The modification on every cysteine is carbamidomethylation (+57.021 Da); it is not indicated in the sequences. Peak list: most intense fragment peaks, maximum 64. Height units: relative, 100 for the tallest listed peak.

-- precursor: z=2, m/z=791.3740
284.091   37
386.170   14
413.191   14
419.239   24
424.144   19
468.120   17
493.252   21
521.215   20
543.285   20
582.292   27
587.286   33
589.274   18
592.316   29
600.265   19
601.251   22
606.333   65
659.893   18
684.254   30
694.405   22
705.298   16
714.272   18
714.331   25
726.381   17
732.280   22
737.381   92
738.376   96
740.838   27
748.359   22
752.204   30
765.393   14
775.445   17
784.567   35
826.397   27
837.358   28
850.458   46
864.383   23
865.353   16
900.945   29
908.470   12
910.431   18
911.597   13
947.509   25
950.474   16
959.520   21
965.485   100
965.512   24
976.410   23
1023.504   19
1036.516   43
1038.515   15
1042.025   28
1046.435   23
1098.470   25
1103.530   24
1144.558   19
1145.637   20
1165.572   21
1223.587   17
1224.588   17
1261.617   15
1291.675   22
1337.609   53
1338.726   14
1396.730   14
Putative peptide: LMDGEADIMINFGR (highly likely, 90%) or IMDGEADIMINFGR (less likely, 5%)
Leucine and isoleucine cannot be told apart here.
Formula: C67H108N18O22S2
Intensity explained: 29%
Cleavages seen: 8 of 13
Precursor neutral mass: 1580.733 Da
Explained peaks (top candidate): y4 493.252, y5 606.333, b7-H2O 714.272, b7 732.280, y6 737.381, y7 850.458, y8 965.485, b9 976.410, y9 1036.516, y10 1165.572, y12 1337.609

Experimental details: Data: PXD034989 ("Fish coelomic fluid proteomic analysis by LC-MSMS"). Proteins were subjected to digestion with trypsin. Instrument used: timsTOF Pro.